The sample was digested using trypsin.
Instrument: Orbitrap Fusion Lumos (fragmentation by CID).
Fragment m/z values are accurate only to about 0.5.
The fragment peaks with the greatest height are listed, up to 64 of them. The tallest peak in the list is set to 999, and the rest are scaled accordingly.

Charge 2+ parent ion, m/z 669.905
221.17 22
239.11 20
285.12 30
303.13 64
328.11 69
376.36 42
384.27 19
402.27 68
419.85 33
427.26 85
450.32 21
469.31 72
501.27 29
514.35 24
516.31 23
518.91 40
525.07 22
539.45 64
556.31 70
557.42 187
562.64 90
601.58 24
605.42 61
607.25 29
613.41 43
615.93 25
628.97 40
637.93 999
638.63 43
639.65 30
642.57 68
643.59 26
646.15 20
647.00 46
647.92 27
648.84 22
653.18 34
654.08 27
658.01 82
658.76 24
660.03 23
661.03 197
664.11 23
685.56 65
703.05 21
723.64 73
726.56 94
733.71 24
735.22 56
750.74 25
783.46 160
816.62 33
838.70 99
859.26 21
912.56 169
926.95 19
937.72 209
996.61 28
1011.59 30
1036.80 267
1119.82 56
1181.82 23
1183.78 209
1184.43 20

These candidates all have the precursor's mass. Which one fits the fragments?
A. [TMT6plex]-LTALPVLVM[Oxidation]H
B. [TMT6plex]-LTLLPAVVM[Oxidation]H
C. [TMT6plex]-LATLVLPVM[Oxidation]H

Candidate B.

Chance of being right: 98%
Fragment annotation:
ion	m/z
y2-H2O	285.12
y2	303.13
y3-H2O	384.27
y3	402.27
y4	501.27
b3-H2O	539.45
b3	557.42
a4	642.57
precursor-H2O²⁺	661.03
b6	838.70
b7	937.72
y9	996.61
b8	1036.80
b9	1183.78